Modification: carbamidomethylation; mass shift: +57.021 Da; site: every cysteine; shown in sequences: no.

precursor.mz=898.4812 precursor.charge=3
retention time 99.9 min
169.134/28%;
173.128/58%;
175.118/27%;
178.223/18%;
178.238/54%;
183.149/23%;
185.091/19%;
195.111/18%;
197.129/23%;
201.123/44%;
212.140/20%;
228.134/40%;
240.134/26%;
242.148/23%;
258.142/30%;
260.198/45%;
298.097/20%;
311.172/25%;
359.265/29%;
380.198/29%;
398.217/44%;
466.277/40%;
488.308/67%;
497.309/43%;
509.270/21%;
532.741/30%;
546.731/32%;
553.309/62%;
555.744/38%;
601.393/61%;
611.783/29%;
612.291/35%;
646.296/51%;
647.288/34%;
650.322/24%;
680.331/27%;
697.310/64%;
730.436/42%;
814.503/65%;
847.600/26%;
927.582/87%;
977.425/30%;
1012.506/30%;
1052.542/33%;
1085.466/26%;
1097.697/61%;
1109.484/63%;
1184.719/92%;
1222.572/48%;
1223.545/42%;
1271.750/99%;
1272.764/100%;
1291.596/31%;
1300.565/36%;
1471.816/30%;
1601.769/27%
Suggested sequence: GASIAHCPNSNLSLSSGLLNVLEVLK
How sure: 0.90
Mass error: -0.0 ppm
Protein's organism: Mus musculus
Precursor neutral mass: 2692.422 Da
Interpreted peaks: y(2) 260.20, y(3) 359.27, y(4) 488.31, y(5) 601.39, y(7) 814.50, y(8) 927.58, y(10) 1097.70, y(11) 1184.72, y(12) 1271.75, b(7) 697.31, b(11) 1109.48, b(12) 1222.57, b(12)^2 611.78, b(4)-H2O 311.17, b(10)-H2O 977.43, b(11)-NH3^2 546.73, b(13)-H2O 1291.60, b(13)-H2O^2 646.30, internal-SI-CO 173.13, internal-SI 201.12, internal-NL 228.13, internal-HC 298.10

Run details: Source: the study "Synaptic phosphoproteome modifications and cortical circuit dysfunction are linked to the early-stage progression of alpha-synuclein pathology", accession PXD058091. Derived from Mus musculus. The digesting enzyme was trypsin. MS2 spectra: HCD, acquired on Orbitrap Fusion Lumos.